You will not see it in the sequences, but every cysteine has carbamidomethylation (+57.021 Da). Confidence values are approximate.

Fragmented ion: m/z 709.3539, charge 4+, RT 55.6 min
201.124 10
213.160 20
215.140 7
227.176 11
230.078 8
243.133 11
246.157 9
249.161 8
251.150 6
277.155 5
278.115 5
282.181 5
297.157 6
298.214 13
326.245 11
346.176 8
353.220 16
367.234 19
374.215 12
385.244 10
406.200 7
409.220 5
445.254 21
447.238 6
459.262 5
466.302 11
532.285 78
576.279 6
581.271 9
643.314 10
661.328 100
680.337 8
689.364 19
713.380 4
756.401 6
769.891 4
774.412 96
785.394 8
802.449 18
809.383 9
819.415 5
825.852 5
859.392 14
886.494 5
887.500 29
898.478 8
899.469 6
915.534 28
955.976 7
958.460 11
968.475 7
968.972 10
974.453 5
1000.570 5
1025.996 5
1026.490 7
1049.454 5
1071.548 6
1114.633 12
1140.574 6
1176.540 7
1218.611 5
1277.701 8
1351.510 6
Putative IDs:
1) ALLSVGGDADN(deam)DDANKYNLLLESAQAR: 55%
2) ALLSVGGDADNDDAN(deam)KYNLLLESAQAR: 40%
Too few site-determining ions to place the modification firmly.
Observed mass: 2833.386 Da
Labelled peaks, assuming the first: 661.328 -> y6, 774.412 -> y7, 532.285 -> y5, 887.500 -> y8, 445.254 -> y4, 367.234 -> b4-H2O, 298.214 -> b3, 1114.633 -> y10, 374.215 -> y3, 466.302 -> b5-H2O, 227.176 -> LL internal, 243.133 -> LE internal, 968.972 -> y17++ 13C, 385.244 -> b4, 201.124 -> LS internal, 643.314 -> y6-H2O, 246.157 -> y2, 1277.701 -> y11, 230.078 -> GGD internal, 968.475 -> y17++, 215.140 -> LE-CO internal, 1026.490 -> y18++ 13C, 756.401 -> y7-H2O, 278.115 -> YN internal, 1025.996 -> y18++, 1000.570 -> y9, 974.453 -> b19++, 713.380 -> b8

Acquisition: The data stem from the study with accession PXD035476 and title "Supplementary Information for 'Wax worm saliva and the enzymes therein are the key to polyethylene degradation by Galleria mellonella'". Organism of origin: Galleria mellonella. Recorded for this sample: material: saliva; time: larva; medium: beeswax. The proteins underwent trypsin digestion. Run on Q Exactive HF.